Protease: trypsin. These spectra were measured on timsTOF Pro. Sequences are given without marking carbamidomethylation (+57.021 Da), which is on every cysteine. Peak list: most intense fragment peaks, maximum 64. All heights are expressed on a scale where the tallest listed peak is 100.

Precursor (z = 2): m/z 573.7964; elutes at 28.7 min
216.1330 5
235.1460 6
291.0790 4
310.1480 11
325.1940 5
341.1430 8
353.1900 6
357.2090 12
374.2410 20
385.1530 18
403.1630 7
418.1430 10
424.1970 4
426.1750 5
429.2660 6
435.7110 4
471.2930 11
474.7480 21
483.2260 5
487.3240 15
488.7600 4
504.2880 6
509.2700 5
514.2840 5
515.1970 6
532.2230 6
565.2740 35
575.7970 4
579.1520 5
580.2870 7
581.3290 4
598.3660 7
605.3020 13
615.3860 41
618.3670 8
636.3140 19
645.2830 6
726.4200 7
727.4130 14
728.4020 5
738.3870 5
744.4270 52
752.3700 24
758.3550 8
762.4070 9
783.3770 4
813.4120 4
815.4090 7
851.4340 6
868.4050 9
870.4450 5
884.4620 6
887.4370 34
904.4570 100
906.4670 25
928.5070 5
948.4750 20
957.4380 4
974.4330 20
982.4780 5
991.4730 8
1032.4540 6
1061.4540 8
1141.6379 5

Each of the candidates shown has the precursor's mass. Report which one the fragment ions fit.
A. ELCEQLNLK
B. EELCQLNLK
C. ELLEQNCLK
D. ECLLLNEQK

Chosen: A (ELCEQLNLK). Counting the matched b and y ions gives 7 for A, 4 for B, 2 for C and 4 for D.

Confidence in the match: almost certain
Assignments:
ion	m/z
y_3-NH3	357.2090
y_3	374.2410
b_3-H2O	385.1530
b_3	403.1630
internal CEQ	418.1430
y_4	487.3240
y_8^2+	509.2700
y_5	615.3860
y_6-H2O	726.4200
y_6	744.4270
y_7-NH3	887.4370
y_7	904.4570
b_8-H2O	982.4780